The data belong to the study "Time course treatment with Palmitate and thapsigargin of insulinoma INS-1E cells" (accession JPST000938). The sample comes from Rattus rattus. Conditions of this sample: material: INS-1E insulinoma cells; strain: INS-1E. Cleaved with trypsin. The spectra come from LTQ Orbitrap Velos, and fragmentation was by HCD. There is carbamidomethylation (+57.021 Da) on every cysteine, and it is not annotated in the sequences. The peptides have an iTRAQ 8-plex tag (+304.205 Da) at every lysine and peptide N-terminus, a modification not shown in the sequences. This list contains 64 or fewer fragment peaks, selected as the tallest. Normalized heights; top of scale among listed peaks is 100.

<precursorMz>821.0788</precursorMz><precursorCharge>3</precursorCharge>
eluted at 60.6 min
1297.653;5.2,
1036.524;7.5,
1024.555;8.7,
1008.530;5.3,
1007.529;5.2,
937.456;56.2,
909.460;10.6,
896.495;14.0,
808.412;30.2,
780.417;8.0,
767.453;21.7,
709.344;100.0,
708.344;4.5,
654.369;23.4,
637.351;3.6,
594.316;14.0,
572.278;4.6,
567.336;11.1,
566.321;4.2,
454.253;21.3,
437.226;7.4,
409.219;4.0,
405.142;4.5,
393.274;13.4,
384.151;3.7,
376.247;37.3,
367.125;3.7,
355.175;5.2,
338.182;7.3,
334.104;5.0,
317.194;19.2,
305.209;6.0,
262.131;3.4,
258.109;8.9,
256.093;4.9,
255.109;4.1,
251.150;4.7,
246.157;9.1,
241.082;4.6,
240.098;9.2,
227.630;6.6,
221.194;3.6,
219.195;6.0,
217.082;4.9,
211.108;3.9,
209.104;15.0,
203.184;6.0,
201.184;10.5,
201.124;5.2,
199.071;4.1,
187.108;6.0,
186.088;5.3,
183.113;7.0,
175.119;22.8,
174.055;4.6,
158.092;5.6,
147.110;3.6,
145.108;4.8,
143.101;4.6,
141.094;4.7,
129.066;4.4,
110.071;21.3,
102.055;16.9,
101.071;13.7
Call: AW(diox)DVEVQGSEQELSLHAAR
Reliability: highly likely, 90%
PTMs: dioxidation on W2 | Elemental formula: C98[13C]7H165N30[15N]O37 | Precursor mass error: -1.7 ppm | Intensity explained: 83% | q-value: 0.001
Assigned peaks: b3 709.344, b5 937.456, b1 376.247, b4 808.412, y6 654.369, y1 175.119, y7 767.453, imm. H 110.071, y4 454.253, y3 317.194, imm. E 102.055, int HA 209.104, y8 896.495, b2 594.316, imm. Q 101.071, y5 567.336, a5 909.460, int EQ-H2O 240.098, y2 246.157, int EQ 258.109, y9 1024.555, a4 780.417, b6 1036.524, y4-NH3 437.226, int SLH 338.182, int LS-H2O 183.113, y4^2+ 227.630, whole tag 305.209, y1-NH3 158.092, int QG 186.088, a6 1008.530, y9-NH3 1007.529, int LS 201.124, y12 1297.653, int W(diox)D 334.104, int SE 217.082, int LH 251.150, a2 566.321, int SE-H2O 199.071, int SLHA 409.219